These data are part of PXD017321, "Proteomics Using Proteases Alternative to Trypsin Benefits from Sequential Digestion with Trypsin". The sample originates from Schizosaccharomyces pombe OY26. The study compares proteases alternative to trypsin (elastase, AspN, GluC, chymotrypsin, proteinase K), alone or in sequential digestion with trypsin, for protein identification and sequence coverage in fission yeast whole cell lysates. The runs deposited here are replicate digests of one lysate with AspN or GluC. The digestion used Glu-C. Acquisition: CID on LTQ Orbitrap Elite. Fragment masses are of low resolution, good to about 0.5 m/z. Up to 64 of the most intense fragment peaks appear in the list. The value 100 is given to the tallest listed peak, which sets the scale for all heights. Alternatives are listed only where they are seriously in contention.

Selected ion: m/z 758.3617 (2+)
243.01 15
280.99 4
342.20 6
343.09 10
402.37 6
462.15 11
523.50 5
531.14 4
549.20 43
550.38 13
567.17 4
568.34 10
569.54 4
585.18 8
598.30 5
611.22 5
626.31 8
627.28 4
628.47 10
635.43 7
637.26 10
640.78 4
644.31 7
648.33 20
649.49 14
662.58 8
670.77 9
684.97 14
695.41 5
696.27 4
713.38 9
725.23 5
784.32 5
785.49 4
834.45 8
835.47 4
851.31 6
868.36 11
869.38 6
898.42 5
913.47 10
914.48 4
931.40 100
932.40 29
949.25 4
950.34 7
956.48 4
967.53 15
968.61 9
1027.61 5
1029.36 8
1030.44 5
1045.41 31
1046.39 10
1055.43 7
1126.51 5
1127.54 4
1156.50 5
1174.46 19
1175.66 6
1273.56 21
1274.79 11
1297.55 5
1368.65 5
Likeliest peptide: IEVENPADVSKDAE [99%]
Modifications: none
Intensity explained: 72%
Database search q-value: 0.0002
Protein match: Ribosomal protein arginine N-methyltransferase rmt3 (rmt3, O13648)
Residues: 160-173
Taxon: Schizosaccharomyces pombe
Precursor neutral mass: 1514.709 Da
Ions assigned: {"b(2)+": 243.01, "b(3)+": 342.20, "y(4)+": 462.15, "y(5)-H2O+": 531.14, "y(5)+": 549.20, "y(5)+ M+1": 550.38, "b(5)-H2O+": 567.17, "b(5)-NH3+": 568.34, "b(5)+": 585.18, "y(12)-H2O++": 628.47, "y(12)++": 637.26, "y(6)+": 648.33, "b(13)++": 684.97, "y(8)+": 834.45, "y(8)+ M+1": 835.47, "b(8)-NH3+": 851.31, "b(8)+": 868.36, "b(8)+ M+1": 869.38, "y(9)-H2O+": 913.47, "y(9)-H2O+ M+1": 914.48, "y(9)+": 931.40, "y(9)+ M+1": 932.40, "b(9)-NH3+": 950.34, "b(9)+": 967.53, "b(9)+ M+1": 968.61, "y(10)+": 1045.41, "y(10)+ M+1": 1046.39, "y(11)-H2O+": 1156.50, "y(11)+": 1174.46, "y(11)+ M+1": 1175.66, "y(12)+": 1273.56, "b(12)+": 1297.55, "b(13)+": 1368.65}